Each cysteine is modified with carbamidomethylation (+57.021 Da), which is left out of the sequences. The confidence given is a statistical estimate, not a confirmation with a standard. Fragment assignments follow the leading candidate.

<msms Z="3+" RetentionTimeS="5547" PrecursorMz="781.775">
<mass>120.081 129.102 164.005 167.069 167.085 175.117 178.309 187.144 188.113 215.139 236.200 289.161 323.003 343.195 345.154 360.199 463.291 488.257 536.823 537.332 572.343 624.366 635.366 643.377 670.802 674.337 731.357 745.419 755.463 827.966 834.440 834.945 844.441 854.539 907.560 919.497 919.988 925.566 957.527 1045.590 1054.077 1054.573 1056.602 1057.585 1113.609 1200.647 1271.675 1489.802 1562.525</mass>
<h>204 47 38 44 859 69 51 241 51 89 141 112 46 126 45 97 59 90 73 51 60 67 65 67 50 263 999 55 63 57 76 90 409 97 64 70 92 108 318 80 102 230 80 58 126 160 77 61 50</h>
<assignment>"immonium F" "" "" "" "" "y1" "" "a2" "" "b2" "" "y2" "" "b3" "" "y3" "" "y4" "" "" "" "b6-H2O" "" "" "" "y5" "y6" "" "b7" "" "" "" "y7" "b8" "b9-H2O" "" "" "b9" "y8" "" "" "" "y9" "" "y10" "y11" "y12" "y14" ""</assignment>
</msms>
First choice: TLQLSVLVAFASGVLLGWQANR
Assignment confidence: secure
Next best: none found
Modifications: none
Calculated mass: 2342.3111 Da
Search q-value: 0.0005
Protein: Mitoregulin (MTLN, Q8NCU8)
Residues: 8-29
Organism: Homo sapiens
Measured neutral mass: 2342.303 Da
Order not fixed by the main ion series: T1-L2, L4-L7

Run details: The sample was sourced from Homo sapiens. The peptides result from digestion with trypsin. The fragmentation method was HCD, and the measurements were made on Orbitrap Fusion Lumos.